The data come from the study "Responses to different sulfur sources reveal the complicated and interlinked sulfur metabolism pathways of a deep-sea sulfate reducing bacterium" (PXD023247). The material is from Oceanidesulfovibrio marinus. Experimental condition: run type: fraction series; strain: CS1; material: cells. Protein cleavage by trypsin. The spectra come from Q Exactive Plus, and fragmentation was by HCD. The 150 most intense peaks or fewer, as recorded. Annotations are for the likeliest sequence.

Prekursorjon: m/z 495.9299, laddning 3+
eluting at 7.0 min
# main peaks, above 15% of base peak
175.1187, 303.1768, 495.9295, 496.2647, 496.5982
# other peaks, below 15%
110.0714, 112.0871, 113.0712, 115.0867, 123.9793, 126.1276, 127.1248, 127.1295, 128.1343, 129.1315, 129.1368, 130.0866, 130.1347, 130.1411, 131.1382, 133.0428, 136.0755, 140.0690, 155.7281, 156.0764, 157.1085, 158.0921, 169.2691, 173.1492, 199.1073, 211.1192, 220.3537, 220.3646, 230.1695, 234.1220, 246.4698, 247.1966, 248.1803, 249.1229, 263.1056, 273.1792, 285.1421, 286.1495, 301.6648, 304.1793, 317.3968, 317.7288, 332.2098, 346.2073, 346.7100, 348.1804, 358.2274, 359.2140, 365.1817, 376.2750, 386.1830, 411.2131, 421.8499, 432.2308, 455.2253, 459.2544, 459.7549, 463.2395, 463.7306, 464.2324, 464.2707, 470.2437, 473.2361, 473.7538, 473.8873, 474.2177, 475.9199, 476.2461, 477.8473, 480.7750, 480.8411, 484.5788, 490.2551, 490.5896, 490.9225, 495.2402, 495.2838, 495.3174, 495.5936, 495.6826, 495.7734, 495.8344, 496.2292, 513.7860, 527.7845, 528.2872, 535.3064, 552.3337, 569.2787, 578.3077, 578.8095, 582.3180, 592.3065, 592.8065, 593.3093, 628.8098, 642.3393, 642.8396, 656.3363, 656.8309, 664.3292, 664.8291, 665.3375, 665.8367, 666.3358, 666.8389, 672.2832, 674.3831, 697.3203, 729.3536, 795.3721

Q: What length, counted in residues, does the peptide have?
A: Number of residues: 10.

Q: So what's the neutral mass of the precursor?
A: It is 1484.768 Da, since (m/z − 1.00728) × 3 gives that value.

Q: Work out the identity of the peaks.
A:
110.0714,immonium H
112.0871,immonium R-NH3
126.1276,tag reporter
127.1248,tag reporter
127.1295,tag reporter
128.1343,tag reporter
129.1315,tag reporter
129.1368,tag reporter
130.1347,tag reporter
130.1411,tag reporter
131.1382,tag reporter
157.1085,y(1)-H2O
158.0921,y(1)-NH3
175.1187,y(1)
230.1695,intact tag
285.1421,y(4)++
286.1495,y(2)-NH3
303.1768,y(2)
304.1793,y(2) M+1
346.2073,b(4)++
346.7100,b(4)++ M+1
459.2544,b(6)++
459.7549,b(6)++ M+1
464.2707,b(2)
490.2551,precursor-NH3+++
490.5896,precursor-NH3+++ M+1
490.9225,precursor-NH3+++ M+2
495.9295,precursor+++
496.2647,precursor+++ M+1
496.5982,precursor+++ M+2
527.7845,b(7)++
528.2872,b(7)++ M+1
535.3064,b(3)
569.2787,y(4)
592.3065,b(8)++
592.8065,b(8)++ M+1
593.3093,b(8)++ M+2
656.3363,b(9)++
674.3831,b(4)-NH3
795.3721,y(6)

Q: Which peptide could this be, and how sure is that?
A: (+229.16)-SFARPEHEQR
Certainty: confident, 99%

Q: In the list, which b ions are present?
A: b2, b3, b4, b6, b7, b8 and b9.

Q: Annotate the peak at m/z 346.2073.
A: Peak m/z 346.2073 -> b(4)++: the first 4 residues (SFAR), charge 2+.

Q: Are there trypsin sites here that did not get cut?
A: No.

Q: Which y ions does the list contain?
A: y1, y2, y4 and y6.